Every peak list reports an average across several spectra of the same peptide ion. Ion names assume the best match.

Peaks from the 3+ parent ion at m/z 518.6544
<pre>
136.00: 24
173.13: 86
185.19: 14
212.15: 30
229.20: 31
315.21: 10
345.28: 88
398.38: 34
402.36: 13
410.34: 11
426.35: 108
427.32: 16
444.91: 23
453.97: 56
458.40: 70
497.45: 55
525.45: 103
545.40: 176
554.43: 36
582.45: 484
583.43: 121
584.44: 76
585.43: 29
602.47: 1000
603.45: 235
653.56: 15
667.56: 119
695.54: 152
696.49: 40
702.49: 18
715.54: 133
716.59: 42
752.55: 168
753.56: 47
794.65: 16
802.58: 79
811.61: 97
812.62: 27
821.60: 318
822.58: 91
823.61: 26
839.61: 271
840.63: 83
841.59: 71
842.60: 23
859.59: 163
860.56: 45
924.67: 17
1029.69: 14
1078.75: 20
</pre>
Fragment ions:
mz,ion
345.28,y3 +VAR
173.13,y3^2
458.40,y4 +L
545.40,y5 +S
602.47,y6 +G
715.54,y7 +I
802.58,y8 +S
859.59,y9 +G
1029.69,y11 +GL
426.35,b4
525.45,b5 +V
582.45,b6 +G
695.54,b7 +L
752.55,b8 +G
839.61,b9 +S
229.20,y2-17
821.60,b9-18
398.38,a4
497.45,a5
554.43,a6
667.56,a7
811.61,a9
427.32,b4 isotope
583.43,b6 isotope
603.45,y6 isotope
696.49,b7 isotope
716.59,y7 isotope
753.56,b8 isotope
822.58,b9-18 isotope
840.63,b9 isotope
860.56,y9 isotope
Peptide call: RVGIVGLGSIGSLVAR, almost certain
Formula: C68H124N22O19
Calculated monoisotopic mass: 1552.9413 Da
Explained intensity: 90%
Cleavages seen: 10 of 15
Order not shown by the fragments: R1-I4, V14-R16

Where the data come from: Sampled organism(s): Zea mays. Peptides were fragmented with HCD. Expect fragment mass errors of up to 0.5 m/z.